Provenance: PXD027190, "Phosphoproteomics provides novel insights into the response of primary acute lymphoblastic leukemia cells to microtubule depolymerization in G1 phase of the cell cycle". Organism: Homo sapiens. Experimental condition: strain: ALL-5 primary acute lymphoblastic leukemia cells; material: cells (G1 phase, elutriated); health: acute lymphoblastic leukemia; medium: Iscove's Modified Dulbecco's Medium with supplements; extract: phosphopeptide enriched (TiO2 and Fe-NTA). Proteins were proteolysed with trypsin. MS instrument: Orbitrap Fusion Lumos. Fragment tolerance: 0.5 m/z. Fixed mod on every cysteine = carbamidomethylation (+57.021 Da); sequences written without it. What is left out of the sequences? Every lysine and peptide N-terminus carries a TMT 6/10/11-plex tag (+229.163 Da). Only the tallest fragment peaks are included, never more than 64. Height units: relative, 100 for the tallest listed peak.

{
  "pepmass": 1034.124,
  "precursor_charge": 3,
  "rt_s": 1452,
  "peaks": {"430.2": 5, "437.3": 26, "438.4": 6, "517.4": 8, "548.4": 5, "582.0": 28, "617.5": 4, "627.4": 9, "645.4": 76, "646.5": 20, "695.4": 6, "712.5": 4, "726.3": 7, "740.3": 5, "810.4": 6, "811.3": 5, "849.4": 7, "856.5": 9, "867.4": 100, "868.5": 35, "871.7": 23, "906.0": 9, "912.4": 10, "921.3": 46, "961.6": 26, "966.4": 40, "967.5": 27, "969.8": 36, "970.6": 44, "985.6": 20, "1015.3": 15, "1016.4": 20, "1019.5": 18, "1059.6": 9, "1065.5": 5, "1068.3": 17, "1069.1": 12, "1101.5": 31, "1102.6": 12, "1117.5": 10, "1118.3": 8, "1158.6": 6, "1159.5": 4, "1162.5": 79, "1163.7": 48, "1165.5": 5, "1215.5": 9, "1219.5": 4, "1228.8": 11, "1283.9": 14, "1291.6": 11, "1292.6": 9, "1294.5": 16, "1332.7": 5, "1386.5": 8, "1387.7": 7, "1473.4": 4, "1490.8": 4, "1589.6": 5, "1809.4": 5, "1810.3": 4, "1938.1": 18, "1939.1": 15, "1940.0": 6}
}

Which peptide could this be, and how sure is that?
1. EASQPETEGGGNS[+79.9663]QQEPVVGDEEPALH (near certain, 99%)

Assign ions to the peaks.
[(867.4, "y8"), (1162.5, "y11"), (645.4, "b4"), (1163.7, "y11+i"), (921.3, "b16-H3PO4²⁺"), (966.4, "y9"), (969.8, "b16²⁺ or b17-H3PO4²⁺"), (868.5, "y8+i"), (1101.5, "b8"), (582.0, "y11²⁺"), (967.5, "y9+i"), (437.3, "y4"), (871.7, "b6"), (1016.4, "y20-H3PO4²⁺"), (646.5, "b4+i"), (1068.3, "b18²⁺"), (1283.9, "b23-H3PO4²⁺ or y24-H2O²⁺"), (1102.6, "b8+i"), (1291.6, "y12"), (1228.8, "y23²⁺"), (1117.5, "b19²⁺"), (1215.5, "b10"), (856.5, "b15-H3PO4²⁺"), (627.4, "b4-H2O"), (517.4, "b3"), (1386.5, "b12"), (1387.7, "b12+i"), (695.4, "y6"), (810.4, "y7"), (438.4, "y4+i"), (1158.6, "b9"), (430.2, "b2"), (548.4, "y5-H2O"), (1065.5, "y10"), (1159.5, "b9+i"), (617.5, "a4"), (1473.4, "b26²⁺")]

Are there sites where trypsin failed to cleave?
The peptide contains none.

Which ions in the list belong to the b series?
b2, b3, b4, b6, b8, b9, b10, b12, b18, b19 and b26.

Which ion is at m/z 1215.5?
That's b10 at m/z 1215.5, in other words the first 10 residues (EASQPETEGG), charge 1+.

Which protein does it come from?
Metallo-beta-lactamase domain-containing protein 1 (MBLAC1, A4D2B0), residues 240 to 266.